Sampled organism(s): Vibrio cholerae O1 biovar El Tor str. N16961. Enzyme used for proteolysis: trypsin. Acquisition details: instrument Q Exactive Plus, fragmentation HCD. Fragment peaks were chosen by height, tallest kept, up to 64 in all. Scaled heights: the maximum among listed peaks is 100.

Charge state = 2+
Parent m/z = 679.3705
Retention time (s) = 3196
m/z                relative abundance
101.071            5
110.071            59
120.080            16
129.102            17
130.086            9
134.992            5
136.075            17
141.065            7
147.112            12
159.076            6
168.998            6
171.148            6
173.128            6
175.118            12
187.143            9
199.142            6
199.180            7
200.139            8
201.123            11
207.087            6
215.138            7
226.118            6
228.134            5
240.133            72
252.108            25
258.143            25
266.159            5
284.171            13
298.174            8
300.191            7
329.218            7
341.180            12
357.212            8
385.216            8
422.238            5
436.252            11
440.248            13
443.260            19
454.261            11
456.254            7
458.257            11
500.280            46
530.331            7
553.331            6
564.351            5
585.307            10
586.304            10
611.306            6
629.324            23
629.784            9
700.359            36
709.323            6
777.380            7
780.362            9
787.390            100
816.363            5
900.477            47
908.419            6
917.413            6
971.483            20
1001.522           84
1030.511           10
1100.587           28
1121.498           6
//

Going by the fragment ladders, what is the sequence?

Precursor record: m/z 679.3705 | charge 2+ | neutral mass 1356.726 Da.

Reading from the C-terminal end, the y series starts at water plus a proton (19.018):
y1 147.112: +128.094 = K
y ion 443.260: +296.148 = a gap, left open
y ion 500.280: +57.020 = G
y ion 629.324: +129.044 = E
y ion 700.359: +71.035 = A
y ion 787.390: +87.031 = S
y ion 900.477: +113.087 = L/I
y ion 1001.522: +101.045 = T
y ion 1100.587: +99.065 = V
Whole peptide (MH+) minus the last y ion: 257.15 = possibly E + K, or R + T (order not shown)

Start at 1.007 (a proton) and follow the b series from the N-terminus:
b2 159.076: +158.069 = possibly A + S, or G + T (order not shown)
b3 258.143: +99.067 = V
b4 357.212: +99.069 = V
b5 458.257: +101.045 = T

Sequence with mass gaps: [gap 158.069]VVTLSAEG[gap 296.148]K. I and L are not distinguished.

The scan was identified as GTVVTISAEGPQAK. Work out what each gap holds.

Gap 158.069 -> GT (158.069)
Gap 296.148 -> PQA (296.148)
The peptide's calculated mass is 1356.725 Da.

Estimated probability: 0.99
Peak labels: 147.112 y1, 443.260 y4, 500.280 y5, 629.324 y6, 700.359 y7, 787.390 y8, 900.477 y9, 1001.522 y10, 1100.587 y11, 159.076 b2, 258.143 b3, 357.212 b4, 458.257 b5, 129.102 y1-H2O, 130.086 y1-NH3, 200.139 y2-H2O, 201.123 y2-NH3, 611.306 y6-H2O, 141.065 b2-H2O, 240.133 b3-H2O, 440.248 b5-H2O, 553.331 b6-H2O, 329.218 a4, 171.148 int VV-CO, 187.143 int TI-CO, 199.142 int VV, 215.138 int TI, 226.118 int PQ, 300.191 int TVV, 101.071 imm Q